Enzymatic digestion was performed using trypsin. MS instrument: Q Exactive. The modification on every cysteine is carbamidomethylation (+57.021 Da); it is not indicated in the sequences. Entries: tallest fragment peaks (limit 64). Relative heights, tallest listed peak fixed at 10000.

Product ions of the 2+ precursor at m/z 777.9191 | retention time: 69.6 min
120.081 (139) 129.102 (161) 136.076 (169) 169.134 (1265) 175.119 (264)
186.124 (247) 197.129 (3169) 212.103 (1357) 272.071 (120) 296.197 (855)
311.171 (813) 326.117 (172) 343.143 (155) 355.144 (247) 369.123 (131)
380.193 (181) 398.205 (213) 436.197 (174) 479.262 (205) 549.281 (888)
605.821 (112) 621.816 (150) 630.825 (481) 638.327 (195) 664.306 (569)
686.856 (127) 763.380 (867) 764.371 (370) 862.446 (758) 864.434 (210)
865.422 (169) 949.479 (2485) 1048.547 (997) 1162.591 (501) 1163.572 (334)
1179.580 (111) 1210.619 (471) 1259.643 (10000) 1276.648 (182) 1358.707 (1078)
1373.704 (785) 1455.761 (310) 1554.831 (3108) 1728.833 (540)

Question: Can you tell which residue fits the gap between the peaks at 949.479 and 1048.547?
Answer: The step is 99.068; valine (V) has residue mass 99.068 and matches it.

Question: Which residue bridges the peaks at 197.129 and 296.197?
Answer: A residue mass of 99.068, that of valine (V), matches the observed gap of 99.068.

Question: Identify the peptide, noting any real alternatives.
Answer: VPVPNVSVVDLTCR [0.99]

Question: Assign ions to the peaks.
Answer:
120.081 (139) [?] 129.102 (161) [?] 136.076 (169) [?] 169.134 (1265) [a2] 175.119 (264) [y1]
186.124 (247) [?] 197.129 (3169) [b2] 212.103 (1357) [int(PN)] 272.071 (120) [?] 296.197 (855) [b3]
311.171 (813) [int(VPN)] 326.117 (172) [?] 343.143 (155) [?] 355.144 (247) [?] 369.123 (131) [?]
380.193 (181) [?] 398.205 (213) [int(PNVS)] 436.197 (174) [y3] 479.262 (205) [?] 549.281 (888) [y4]
605.821 (112) [?] 621.816 (150) [y11-NH3++] 630.825 (481) [?] 638.327 (195) [?] 664.306 (569) [y5]
686.856 (127) [?] 763.380 (867) [y6] 764.371 (370) [?] 862.446 (758) [y7] 864.434 (210) [?]
865.422 (169) [?] 949.479 (2485) [y8] 1048.547 (997) [y9] 1162.591 (501) [y10] 1163.572 (334) [?]
1179.580 (111) [?] 1210.619 (471) [?] 1259.643 (10000) [y11] 1276.648 (182) [?] 1358.707 (1078) [y12]
1373.704 (785) [?] 1455.761 (310) [y13] 1554.831 (3108) [prec] 1728.833 (540) [?]

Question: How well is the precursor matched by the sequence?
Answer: +0.1 ppm, based on a calculated m/z of 777.9191.

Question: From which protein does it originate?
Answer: Glyceraldehyde-3-phosphate dehydrogenase (Gapdh3, Q7JY07), residues 233 to 246.

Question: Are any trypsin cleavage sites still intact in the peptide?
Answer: Zero missed sites.